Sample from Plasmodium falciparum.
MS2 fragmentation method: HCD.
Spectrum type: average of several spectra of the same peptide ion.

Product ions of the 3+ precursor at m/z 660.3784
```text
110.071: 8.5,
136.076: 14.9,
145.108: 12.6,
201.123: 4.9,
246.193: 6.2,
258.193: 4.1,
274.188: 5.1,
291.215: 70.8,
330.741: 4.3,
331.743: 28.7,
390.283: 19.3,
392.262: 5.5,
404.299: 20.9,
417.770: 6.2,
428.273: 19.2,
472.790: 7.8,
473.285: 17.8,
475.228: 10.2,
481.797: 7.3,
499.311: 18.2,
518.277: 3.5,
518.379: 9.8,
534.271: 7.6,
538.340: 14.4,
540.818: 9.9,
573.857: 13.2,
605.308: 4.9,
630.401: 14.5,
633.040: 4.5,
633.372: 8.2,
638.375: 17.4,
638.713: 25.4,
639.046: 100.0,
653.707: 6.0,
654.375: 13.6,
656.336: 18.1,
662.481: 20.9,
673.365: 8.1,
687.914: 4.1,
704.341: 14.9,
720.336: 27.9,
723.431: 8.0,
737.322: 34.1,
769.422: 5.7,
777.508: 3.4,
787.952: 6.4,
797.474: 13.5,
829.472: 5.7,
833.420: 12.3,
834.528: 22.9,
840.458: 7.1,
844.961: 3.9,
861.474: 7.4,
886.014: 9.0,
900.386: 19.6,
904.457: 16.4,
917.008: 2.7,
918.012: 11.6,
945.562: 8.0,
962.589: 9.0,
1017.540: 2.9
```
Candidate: [+144.1021]-LM[+15.9949]EADIAIQGDK[+144.1021]VK[+144.1021]
Reliability: 0.99
PTMs: an iTRAQ 4-plex tag on the N-terminus, oxidation on M2, an iTRAQ 4-plex tag on K12 and an iTRAQ 4-plex tag on K14 | Elemental formula: C78[13C]9H151N20[15N]3O26S | Monoisotopic mass: 1978.1134 Da | Bond coverage: 13 of 13 | Order not shown by the fragments: none
Labelled peaks:
- p-CH4SO+++, 639.046
- y1, 291.215
- y3++, 331.743
- b5, 720.336
- y5, 834.528
- y3, 662.481
- y2, 390.283
- b5-CH4SO, 656.336
- y6-NH3++, 473.285
- b7, 904.457
- y9++, 630.401
- y7++, 538.340
- p-H2O+++, 654.375
- y8++, 573.857
- tag ion, 145.108
- b6, 833.420
- y6, 962.589
- y11++, 723.431
- y6-NH3, 945.562
- y6-H2O++, 472.790
- b3, 534.271
- y13++, 861.474
- y6++, 481.797
- b7-CH4SO, 840.458
- y12++, 787.952
- y5++, 417.770
- b6-CH4SO, 769.422
- y13-CH4SO++, 829.472
- y1-NH3, 274.188
- b4, 605.308
- b1, 258.193
- y10++, 687.914
- b13++, 844.961
- y4, 777.508
- b8, 1017.540